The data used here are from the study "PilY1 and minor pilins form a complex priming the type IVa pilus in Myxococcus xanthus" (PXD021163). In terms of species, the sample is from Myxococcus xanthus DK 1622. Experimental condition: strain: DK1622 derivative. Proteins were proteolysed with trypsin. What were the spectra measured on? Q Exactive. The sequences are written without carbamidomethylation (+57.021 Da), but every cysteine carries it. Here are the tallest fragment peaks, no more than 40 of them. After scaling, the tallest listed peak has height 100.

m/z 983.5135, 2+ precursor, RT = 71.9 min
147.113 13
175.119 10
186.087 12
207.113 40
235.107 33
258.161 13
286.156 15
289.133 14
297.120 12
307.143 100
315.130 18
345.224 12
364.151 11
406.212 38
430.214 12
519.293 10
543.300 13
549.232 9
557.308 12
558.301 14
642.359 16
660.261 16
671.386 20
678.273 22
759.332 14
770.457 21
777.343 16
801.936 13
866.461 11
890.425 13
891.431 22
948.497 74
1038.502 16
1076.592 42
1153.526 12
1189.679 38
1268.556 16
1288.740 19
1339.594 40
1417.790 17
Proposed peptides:
  SFEGQEVIKPFNALVCK - 99%
Monoisotopic mass: 1965.0030 Da | Precursor error: +4.8 ppm | Backbone bonds with an ion: 11 of 16 | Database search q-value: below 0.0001 | Protein's organism: Myxococcus xanthus | Observed mass: 1965.012 Da
Explained peaks:
147.113 → y1
307.143 → y2
406.212 → y3
519.293 → y4
948.497 → y8
1076.592 → y9
1189.679 → y10
1288.740 → y11
1417.790 → y12
801.936 → y14++
866.461 → y15++
235.107 → b2
364.151 → b3
549.232 → b5
678.273 → b6
777.343 → b7
890.425 → b8
289.133 → y2-H2O
660.261 → b6-H2O
759.332 → b7-H2O
207.113 → a2
186.087 → int(GQ)
297.120 → int(EGQ-H2O)
315.130 → int(EGQ)
642.359 → int(PFNALV)